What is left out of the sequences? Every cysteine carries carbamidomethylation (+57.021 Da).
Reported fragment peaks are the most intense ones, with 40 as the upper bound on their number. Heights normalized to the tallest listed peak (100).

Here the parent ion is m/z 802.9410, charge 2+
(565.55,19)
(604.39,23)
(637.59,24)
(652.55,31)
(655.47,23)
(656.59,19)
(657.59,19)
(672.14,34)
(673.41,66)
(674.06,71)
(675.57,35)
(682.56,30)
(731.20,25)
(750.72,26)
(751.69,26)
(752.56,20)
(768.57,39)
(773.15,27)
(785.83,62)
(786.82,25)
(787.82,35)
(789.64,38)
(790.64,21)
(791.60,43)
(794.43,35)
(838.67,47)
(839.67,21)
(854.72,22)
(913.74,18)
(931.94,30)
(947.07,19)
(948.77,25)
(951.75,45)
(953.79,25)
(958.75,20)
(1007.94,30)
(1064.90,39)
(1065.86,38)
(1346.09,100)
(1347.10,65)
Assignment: VCPLAEAIVSATVFK - fairly confident, 90%
Molecular formula: C73H121N17O21S; Matched intensity: 27%; Bonds covered: 5 of 14; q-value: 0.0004
Peak annotations:
565.55: y5
652.55: y6
751.69: y7
1064.90: y10
1346.09: y13
854.72: b8
953.79: b9
794.43: parent-H2O²⁺
1347.10: y13 iso1

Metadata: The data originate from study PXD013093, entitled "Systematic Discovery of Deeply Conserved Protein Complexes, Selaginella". The analysed material came from Selaginella moellendorffii. Sample conditions: run type: fraction series; material: green tissue; extract: native protein extract, size exclusion chromatography; fraction: SEC fraction 30. Proteins were proteolysed with trypsin. The peptides were measured on Orbitrap Fusion Lumos. Expect fragment mass errors of up to 0.5 m/z.